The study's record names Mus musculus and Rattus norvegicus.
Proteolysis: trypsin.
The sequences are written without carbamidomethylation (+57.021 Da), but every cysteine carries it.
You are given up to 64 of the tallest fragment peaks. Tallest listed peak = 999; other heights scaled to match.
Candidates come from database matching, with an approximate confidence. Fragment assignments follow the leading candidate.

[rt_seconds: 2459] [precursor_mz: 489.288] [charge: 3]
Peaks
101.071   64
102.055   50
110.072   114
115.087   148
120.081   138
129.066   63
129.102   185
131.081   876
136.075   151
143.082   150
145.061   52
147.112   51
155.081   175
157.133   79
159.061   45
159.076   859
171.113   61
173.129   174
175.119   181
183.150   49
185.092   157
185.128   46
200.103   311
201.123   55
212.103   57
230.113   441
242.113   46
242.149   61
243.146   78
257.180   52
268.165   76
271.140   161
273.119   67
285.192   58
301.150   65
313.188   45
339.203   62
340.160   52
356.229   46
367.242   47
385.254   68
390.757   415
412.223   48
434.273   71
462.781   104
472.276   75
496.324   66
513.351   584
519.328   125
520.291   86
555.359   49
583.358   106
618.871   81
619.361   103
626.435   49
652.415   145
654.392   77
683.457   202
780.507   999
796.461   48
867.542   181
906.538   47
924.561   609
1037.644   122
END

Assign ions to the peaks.
y1 +K	147.112
y4 +PLR	513.351
y4 2+	257.180
y5 +L	626.435
y6 +G	683.457
y7 +P	780.507
y7 2+	390.757
y8 +S	867.542
y8 2+	434.273
y9 +G	924.561
y9 2+	462.781
y10 +L	1037.644
y10 2+	519.328
y12 2+ +GA	583.358
y13 2+ +A	618.871
y14 2+ +A	654.392
b2 +SA	159.076
b3 +A	230.113
b4 +A	301.150
y1-H2O	129.102
y4-NH3	496.324
b3-H2O	212.103
b5-H2O	340.160
a2	131.081
AG-CO internal	101.071
AA-CO internal	115.087
AG internal	129.066
AA internal	143.082
GS internal	145.061
PG internal	155.081
AL-CO internal	157.133
LG internal	171.113
SP internal	185.092
AL internal	185.128
AAG internal	200.103
GSP internal	242.113
GAL internal	242.149
PGL internal	268.165
AAAG internal	271.140
AGAL internal	313.188
PLR internal	367.242

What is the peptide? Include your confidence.
SAAAGALGSPGLPLRK (firm, 99%)